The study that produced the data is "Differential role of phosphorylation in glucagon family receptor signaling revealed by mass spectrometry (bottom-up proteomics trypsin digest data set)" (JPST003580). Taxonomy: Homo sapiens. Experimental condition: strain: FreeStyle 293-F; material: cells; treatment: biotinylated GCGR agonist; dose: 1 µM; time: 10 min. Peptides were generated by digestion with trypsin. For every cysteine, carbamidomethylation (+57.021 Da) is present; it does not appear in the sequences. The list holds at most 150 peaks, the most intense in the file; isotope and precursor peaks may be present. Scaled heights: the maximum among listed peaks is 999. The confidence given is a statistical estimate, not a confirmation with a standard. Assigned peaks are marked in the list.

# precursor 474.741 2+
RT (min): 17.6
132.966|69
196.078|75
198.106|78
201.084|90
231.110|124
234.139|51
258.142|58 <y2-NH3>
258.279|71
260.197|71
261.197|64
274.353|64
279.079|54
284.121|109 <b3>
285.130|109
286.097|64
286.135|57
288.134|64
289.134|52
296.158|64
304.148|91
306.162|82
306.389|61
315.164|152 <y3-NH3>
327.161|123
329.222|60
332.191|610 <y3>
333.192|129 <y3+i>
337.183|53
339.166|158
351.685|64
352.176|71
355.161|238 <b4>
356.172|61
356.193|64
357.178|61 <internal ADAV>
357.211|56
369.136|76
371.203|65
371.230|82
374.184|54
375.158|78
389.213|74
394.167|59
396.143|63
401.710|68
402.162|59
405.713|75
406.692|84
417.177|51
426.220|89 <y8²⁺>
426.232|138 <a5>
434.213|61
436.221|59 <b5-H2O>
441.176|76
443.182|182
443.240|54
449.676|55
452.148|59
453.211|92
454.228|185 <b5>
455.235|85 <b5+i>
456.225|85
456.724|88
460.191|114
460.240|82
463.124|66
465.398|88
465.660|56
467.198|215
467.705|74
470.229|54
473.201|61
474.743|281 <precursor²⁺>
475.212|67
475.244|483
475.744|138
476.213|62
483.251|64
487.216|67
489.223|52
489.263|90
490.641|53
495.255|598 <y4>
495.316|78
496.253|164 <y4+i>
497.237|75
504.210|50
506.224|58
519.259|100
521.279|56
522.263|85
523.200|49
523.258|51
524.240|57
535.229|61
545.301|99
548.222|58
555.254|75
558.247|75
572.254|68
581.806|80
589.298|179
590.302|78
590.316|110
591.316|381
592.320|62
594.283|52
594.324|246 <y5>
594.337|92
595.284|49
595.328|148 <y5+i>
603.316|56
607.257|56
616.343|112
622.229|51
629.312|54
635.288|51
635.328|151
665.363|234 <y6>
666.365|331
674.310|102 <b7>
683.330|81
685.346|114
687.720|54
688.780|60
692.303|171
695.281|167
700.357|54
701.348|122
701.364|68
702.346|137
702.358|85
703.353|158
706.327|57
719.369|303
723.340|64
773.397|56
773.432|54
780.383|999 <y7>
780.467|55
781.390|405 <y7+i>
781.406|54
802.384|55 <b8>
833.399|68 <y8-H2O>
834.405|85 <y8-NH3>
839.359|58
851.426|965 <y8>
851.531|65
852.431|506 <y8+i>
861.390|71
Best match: PADAVYGQK (99%)
Modifications: none; Molecular formula: C42H65N11O14; Monoisotopic mass: 947.4712 Da; Protein's organism: Homo sapiens; Precursor neutral mass: 947.467 Da; Order not fixed by the main ion series: none